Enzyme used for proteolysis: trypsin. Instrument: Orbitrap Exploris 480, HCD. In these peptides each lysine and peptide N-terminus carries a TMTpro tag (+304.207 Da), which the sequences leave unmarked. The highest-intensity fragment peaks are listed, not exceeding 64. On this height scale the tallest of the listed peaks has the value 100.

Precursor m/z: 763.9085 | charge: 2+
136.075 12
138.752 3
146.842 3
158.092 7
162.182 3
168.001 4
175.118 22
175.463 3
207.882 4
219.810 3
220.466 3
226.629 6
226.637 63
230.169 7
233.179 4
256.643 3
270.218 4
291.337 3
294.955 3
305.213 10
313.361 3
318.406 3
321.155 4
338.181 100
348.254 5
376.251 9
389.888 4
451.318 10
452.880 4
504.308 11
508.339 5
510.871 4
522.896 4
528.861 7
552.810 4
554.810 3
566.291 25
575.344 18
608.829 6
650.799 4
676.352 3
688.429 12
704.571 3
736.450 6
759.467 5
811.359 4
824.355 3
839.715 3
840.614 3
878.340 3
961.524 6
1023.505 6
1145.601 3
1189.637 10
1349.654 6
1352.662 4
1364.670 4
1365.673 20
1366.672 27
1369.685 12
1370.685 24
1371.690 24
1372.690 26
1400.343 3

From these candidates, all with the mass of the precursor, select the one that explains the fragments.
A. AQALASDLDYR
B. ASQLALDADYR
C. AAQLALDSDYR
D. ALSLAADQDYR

Option: A; peptide: AQALASDLDYR.

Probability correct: 0.99
Peak annotations: {"175.12": "y1", "338.18": "y2", "566.29": "y4", "1023.51": "y9", "376.25": "b1", "504.31": "b2", "575.34": "b3", "688.43": "b4", "759.47": "b5", "961.52": "b7", "1189.64": "b9", "158.09": "y1-NH3", "321.16": "y2-NH3", "348.25": "a1", "136.08": "imm Y", "305.21": "tag ion"}